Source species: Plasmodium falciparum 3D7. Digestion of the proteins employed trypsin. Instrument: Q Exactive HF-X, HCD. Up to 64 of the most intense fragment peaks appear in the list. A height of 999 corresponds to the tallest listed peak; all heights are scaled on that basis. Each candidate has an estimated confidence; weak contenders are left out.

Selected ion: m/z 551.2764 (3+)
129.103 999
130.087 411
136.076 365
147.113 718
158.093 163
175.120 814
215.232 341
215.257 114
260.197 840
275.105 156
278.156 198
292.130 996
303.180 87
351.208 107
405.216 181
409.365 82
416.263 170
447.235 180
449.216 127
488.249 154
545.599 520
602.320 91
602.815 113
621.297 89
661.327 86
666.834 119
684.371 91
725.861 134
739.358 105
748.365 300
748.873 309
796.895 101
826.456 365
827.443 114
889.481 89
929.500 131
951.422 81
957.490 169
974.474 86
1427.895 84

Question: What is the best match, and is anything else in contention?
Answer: RYEATSGGEREIQR, probability 99%

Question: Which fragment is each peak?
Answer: 175.120: y1, 303.180: y2, 416.263: y3, 351.208: y5^2, 666.834: y12^2, 748.365: y13^2, 449.216: b3, 621.297: b5, 951.422: b9, 739.358: b13^2, 158.093: y1-NH3, 545.599: precursor-NH3^3, 136.076: imm. Y, 748.873: y13^2 M+1

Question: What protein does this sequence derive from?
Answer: 26S proteasome regulatory subunit 4 homolog (PF3D7_1008400, Q8IJW0), residues 302 to 315.

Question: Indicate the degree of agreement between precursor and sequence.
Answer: The error is 0.0 ppm, given a calculated m/z of 551.2764.

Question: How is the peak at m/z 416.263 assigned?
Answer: For m/z 416.263, the assignment is y3: the last 3 residues (IQR), charge 1+.